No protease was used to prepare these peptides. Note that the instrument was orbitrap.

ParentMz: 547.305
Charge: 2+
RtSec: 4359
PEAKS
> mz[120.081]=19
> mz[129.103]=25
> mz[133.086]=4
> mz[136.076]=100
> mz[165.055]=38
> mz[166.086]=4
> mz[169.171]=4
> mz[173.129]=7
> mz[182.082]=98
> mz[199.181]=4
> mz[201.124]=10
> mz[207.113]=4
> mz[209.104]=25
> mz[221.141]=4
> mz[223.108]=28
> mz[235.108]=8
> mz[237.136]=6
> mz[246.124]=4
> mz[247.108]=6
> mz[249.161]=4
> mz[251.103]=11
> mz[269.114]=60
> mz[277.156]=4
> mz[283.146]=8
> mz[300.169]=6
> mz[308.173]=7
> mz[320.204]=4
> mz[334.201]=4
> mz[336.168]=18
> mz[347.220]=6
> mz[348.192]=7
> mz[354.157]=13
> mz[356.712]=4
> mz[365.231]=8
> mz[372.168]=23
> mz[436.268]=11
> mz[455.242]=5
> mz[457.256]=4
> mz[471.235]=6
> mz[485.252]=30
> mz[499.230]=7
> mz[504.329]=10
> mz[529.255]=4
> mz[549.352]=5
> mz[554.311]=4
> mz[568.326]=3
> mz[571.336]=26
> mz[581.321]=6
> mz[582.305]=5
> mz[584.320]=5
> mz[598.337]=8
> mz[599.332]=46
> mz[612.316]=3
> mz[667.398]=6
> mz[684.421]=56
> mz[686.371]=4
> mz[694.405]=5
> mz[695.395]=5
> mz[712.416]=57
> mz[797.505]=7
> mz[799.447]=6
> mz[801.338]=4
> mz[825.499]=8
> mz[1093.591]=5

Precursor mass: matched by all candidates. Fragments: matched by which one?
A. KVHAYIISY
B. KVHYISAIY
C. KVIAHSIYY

KVHAYIISY, listed as A. Compare the matched b and y ions: 9 for A, 3 for B and 2 for C.

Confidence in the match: very high, 99%
Identified fragments: 136.076: imm. Y, 173.129: internal IS-CO, 182.082: y1, 201.124: internal IS, 207.113: internal AY-CO, 209.104: internal HA, 235.108: internal AY, 237.136: internal VH, 249.161: internal YI-CO, 251.103: y2-H2O, 269.114: y2, 277.156: internal YI, 300.169: b5 2+, 308.173: internal VHA, 347.220: b3-H2O, 348.192: internal AYI, 356.712: b6 2+, 365.231: b3, 372.168: internal HAY, 436.268: b4, 471.235: internal VHAY, 485.252: internal HAYI, 571.336: a5, 581.321: b5-H2O, 582.305: b5-NH3, 599.332: b5, 684.421: a6, 694.405: b6-H2O, 695.395: b6-NH3, 712.416: b6, 797.505: a7, 825.499: b7